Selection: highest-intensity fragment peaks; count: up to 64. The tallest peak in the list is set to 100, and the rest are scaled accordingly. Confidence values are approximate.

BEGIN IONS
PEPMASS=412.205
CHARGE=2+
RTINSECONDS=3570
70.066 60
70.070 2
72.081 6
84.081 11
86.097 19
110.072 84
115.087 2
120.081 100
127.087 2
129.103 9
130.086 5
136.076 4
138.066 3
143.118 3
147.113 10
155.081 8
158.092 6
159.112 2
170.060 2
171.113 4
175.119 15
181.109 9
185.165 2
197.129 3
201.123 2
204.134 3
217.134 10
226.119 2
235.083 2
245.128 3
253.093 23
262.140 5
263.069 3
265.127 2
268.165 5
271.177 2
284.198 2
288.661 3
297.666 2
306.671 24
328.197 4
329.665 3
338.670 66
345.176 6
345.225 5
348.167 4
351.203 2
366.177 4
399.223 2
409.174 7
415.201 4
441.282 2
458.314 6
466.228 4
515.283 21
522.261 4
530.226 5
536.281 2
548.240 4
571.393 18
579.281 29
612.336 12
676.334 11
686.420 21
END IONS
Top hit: FPGLM(+15.99)DK (confidence 99%)
PTMs: oxidation on M5; Molecular formula: C37H58N8O11S; Calculated mass: 822.3946 Da; Bond coverage: 6 of 6; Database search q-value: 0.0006; Protein: NADH dehydrogenase [ubiquinone] 1 beta subcomplex subunit 6 (ndub-6, Q23597); Location: 173-179
Labelled peaks:
70.066 → imm. P
84.081 → imm. K-NH3
86.097 → imm. L/I
120.081 → imm. F
127.087 → int. PG-CO
129.103 → y1-H2O
130.086 → y1-NH3
143.118 → int. GL-CO
147.113 → y1
155.081 → int. PG
171.113 → int. GL
217.134 → a2
245.128 → b2
262.140 → y2
263.069 → int. M(+15.99)D
268.165 → int. PGL
306.671 → y6-CH4SO²⁺
329.665 → y6-H2O²⁺
338.670 → y6²⁺
345.176 → y3-CH4SO
409.174 → y3
415.201 → int. PGLM(+15.99)
515.283 → y5-CH4SO
522.261 → y4
530.226 → int. PGLM(+15.99)D
579.281 → y5
612.336 → y6-CH4SO
676.334 → y6
Likely co-fragmented peptide: HDILGLR (2+), giving y1 175.119, b2 253.093, y3 345.225, b3 366.177, b5 536.281, y5 571.393, y6 686.420

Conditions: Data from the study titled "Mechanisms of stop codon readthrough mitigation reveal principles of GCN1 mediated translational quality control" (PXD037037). Organisms in this study: Caenorhabditis elegans and Homo sapiens. Cleaved with trypsin. The spectra come from Q Exactive HF, and fragmentation was by HCD.